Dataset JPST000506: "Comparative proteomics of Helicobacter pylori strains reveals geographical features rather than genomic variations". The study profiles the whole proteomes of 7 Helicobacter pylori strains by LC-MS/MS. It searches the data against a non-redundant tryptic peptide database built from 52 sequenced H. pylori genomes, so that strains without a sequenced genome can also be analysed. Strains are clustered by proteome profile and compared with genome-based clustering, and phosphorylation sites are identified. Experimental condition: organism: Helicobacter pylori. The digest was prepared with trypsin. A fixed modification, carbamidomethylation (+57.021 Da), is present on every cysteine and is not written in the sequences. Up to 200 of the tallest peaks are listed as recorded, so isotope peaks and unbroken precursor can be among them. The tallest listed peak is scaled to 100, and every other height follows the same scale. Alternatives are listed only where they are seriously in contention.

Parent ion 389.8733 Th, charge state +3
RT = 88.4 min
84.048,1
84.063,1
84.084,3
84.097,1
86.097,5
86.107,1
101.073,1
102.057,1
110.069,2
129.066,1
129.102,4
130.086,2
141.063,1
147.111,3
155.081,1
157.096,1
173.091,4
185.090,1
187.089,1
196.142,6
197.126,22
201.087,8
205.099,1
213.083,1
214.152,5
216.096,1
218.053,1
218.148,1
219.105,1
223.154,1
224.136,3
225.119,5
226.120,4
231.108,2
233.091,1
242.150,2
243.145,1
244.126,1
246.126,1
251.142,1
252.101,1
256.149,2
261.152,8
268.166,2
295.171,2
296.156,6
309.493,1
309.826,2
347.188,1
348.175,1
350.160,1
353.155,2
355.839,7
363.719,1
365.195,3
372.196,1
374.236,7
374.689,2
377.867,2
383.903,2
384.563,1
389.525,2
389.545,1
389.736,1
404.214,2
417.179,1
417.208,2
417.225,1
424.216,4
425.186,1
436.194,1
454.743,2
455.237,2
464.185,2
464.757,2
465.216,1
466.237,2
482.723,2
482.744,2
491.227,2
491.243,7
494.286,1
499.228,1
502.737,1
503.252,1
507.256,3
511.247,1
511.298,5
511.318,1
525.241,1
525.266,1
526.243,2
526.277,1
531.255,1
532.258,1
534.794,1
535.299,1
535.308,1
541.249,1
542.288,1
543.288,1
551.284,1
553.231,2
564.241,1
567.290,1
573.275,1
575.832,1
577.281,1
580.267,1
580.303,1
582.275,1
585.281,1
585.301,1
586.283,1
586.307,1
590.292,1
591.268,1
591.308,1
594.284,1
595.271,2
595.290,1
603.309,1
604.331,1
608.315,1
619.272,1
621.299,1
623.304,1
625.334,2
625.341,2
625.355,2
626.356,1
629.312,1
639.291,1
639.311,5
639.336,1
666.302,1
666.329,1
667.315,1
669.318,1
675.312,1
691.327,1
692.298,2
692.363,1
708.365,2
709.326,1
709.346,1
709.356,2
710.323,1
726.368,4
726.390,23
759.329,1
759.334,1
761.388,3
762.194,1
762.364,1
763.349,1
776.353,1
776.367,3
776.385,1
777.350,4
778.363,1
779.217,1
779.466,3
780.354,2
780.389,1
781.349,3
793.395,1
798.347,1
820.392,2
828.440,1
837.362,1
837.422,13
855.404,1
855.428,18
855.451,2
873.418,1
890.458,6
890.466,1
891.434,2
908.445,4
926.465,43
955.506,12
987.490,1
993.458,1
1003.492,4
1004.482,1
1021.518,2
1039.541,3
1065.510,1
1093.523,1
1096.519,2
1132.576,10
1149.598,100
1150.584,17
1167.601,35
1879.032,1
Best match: QLAETNHLNK (99%)
Formula: C49H82N16O17
Calculated mass: 1166.6044 Da
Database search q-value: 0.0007
Neutral mass: 1166.598 Da
Residues the ladder does not order: none
Marked peaks:
* 147.111 = y(1) +K
* 261.152 = y(2) +N
* 374.236 = y(3) +L
* 511.298 = y(4) +H
* 256.149 = y(4)++
* 625.341 = y(5) +N
* 726.390 = y(6) +T
* 855.428 = y(7) +E
* 926.465 = y(8) +A
* 309.493 = y(8)+++
* 1039.541 = y(9) +L
* 347.188 = y(9)+++
* 242.150 = b(2) +QL
* 1021.518 = b(9)
* 511.247 = b(9)++
* 129.102 = y(1)-H2O
* 130.086 = y(1)-NH3
* 243.145 = y(2)-H2O
* 244.126 = y(2)-NH3
* 608.315 = y(5)-NH3
* 708.365 = y(6)-H2O
* 709.356 = y(6)-NH3
* 837.422 = y(7)-H2O
* 908.445 = y(8)-H2O
* 224.136 = b(2)-H2O
* 225.119 = b(2)-NH3
* 295.171 = b(3)-H2O
* 296.156 = b(3)-NH3
* 424.216 = b(4)-H2O
* 525.266 = b(5)-H2O
* 526.243 = b(5)-NH3
* 639.311 = b(6)-H2O
* 776.367 = b(7)-H2O
* 777.350 = b(7)-NH3
* 1003.492 = b(9)-H2O
* 1004.482 = b(9)-NH3
* 502.737 = b(9)-NH3++
* 214.152 = a(2)
* 1167.601 = p
* 353.155 = int. TNH
* 365.195 = int. NHL
* 466.237 = int. TNHL
* 86.097 = L/I immonium
* 110.069 = H immonium